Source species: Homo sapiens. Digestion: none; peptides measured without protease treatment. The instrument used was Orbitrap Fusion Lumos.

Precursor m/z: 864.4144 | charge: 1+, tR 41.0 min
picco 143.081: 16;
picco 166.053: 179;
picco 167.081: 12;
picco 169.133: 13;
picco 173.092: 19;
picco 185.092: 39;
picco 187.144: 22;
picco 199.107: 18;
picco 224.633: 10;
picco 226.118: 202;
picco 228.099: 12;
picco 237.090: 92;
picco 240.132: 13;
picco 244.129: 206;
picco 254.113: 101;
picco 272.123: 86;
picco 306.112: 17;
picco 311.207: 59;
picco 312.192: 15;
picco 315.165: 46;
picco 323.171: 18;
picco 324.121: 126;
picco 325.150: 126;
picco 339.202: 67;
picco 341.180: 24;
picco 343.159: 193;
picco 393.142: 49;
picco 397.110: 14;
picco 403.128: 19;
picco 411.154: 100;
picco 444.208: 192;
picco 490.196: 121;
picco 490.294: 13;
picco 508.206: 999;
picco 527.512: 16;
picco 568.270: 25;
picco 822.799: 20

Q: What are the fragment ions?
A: b2 (143.081); y1 (166.053); PS-H2O internal (167.081); y2-CH4SO (173.092); PS internal (185.092); y2 (237.090); b3 (244.129); PSS-H2O internal (254.113); PSS internal (272.123); y3-H2O (306.112); TIP internal (312.192); y3 (324.121); b4-H2O (339.202); PSSA internal (343.159); y4-H2O (393.142); y4 (411.154); y5-CH4SO (444.208); y5-H2O (490.196); y5 (508.206)

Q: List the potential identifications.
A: AATIPSSAM(ox) (prob. 99%)